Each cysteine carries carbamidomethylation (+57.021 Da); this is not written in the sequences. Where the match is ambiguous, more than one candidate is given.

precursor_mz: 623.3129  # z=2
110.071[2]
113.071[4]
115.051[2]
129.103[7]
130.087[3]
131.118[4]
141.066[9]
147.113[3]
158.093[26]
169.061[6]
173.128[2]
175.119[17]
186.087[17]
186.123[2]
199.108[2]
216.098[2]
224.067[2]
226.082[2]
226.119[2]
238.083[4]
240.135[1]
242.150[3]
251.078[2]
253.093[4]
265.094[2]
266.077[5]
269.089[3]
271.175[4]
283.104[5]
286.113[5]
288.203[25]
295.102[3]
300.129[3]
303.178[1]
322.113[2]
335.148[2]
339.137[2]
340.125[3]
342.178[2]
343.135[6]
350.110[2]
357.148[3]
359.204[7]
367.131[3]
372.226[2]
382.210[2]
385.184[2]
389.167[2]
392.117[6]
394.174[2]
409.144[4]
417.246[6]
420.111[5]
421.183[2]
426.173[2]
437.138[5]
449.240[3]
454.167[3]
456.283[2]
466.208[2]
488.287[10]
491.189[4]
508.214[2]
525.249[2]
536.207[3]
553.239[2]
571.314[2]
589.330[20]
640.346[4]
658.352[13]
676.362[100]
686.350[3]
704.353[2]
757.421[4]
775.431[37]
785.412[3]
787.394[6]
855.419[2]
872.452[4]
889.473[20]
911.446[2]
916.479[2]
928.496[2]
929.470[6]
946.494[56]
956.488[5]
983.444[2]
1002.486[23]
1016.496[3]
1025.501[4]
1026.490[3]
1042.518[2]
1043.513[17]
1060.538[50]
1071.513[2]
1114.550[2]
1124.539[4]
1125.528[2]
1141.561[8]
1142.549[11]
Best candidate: NANGNVSTAELR [high, 99%]
Modifications: none
Monoisotopic mass: 1244.6109 Da
Precursor mass error: +0.3 ppm
Explained intensity: 67%
Bonds covered: 10 of 11
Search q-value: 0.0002
Source protein: Succinate dehydrogenase [ubiquinone] flavoprotein subunit, mitochondrial (LOC550667, A0A7M7R990)
Position in protein: 498-509
Species: Apis mellifera
Measured neutral mass: 1244.611 Da
Explained peaks: 175.119 y_1; 288.203 y_2; 417.246 y_3; 488.287 y_4; 589.330 y_5; 676.362 y_6; 775.431 y_7; 889.473 y_8; 946.494 y_9; 1060.538 y_10; 186.087 b_2; 300.129 b_3; 357.148 b_4; 1071.513 b_11; 271.175 y_2-NH3; 571.314 y_5-H2O; 658.352 y_6-H2O; 757.421 y_7-H2O; 872.452 y_8-NH3; 929.470 y_9-NH3; 1042.518 y_10-H2O; 1043.513 y_10-NH3; 1114.550 y_11-NH3; 169.061 b_2-NH3; 283.104 b_3-NH3; 340.125 b_4-NH3; 454.167 b_5-NH3; 553.239 b_6-NH3; 158.093 a_2; 286.113 internal-NGN; 385.184 internal-NGNV; 389.167 internal-STAE

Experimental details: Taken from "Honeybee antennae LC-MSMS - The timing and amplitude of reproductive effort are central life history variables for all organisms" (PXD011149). Species: Apis mellifera. For digestion, trypsin was used. Recorded on Q Exactive.